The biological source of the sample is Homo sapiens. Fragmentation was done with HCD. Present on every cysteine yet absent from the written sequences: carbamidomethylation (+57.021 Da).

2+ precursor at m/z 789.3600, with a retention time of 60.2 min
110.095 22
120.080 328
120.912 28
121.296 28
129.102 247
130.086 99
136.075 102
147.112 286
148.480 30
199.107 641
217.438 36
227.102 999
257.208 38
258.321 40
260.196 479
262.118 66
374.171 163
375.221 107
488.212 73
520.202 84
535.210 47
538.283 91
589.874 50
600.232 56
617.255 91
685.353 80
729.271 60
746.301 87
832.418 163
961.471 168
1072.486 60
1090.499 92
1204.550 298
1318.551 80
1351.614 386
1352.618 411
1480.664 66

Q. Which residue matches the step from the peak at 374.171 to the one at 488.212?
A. Between the peaks lies a gap of 114.041, matching asparagine (N), for which the residue mass is 114.043.

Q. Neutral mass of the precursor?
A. The m/z less the proton mass (1.00728), all multiplied by 2, is 1576.705 Da.

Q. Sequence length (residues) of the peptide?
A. 12 residues long.

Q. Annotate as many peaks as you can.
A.
| m/z | ion |
|---|---|
| 227.10 | b2 |
| 199.11 | a2 |
| 260.20 | y2 |
| 1352.62 | y10 13C |
| 1351.61 | y10 |
| 120.08 | immonium F |
| 1204.55 | y9 |
| 147.11 | y1 |
| 129.10 | y1-H2O |
| 961.47 | y7 |
| 374.17 | b3 |
| 832.42 | y6 |
| 375.22 | y3 |
| 136.08 | immonium Y |
| 130.09 | y1-NH3 |
| 1090.50 | y8 |
| 538.28 | y4 |
| 617.26 | b5 |
| 746.30 | b6 |
| 520.20 | int EFNE |
| 685.35 | y5 |
| 1318.55 | b10 |
| 488.21 | b4 |
| 262.12 | int FN |
| 1480.66 | y11 |
| 1072.49 | y8-H2O |
| 729.27 | b6-NH3 |
| 600.23 | b5-NH3 |

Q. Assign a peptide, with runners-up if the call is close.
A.
1. PEFNEEFFYDIK - high

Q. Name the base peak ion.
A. m/z 227.102 is assigned as b2, that is, the first 2 residues (PE), charge 1+.

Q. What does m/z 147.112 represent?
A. At m/z 147.112 the ion is y1, which denotes the last residue (K), charge 1+.